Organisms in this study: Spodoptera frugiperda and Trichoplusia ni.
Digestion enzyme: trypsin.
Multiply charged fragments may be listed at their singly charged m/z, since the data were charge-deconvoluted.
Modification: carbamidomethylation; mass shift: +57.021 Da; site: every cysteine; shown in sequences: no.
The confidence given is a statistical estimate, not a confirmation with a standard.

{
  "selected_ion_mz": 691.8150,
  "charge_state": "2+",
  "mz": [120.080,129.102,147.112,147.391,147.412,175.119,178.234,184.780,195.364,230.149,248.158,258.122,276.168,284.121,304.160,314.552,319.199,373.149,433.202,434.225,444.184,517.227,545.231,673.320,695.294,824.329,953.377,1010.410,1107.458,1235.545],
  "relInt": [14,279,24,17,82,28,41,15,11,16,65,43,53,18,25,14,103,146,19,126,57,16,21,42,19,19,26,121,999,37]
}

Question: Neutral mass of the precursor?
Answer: 1381.615 Da, found by subtracting 1.00728 from the m/z and multiplying the difference by 2.

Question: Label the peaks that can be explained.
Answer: 1107.458: y9 | 1010.410: y8 | 276.168: b2 | 1235.545: y10 | 175.119: y1 | 953.377: y7 | 304.160: y2 | 545.231: y9-H2O++ | 433.202: y3 | 824.329: y6 | 695.294: y5 | 284.121: PGE internal | 120.080: imm(F)

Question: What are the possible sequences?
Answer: FKPGEEFDEER, probability 99%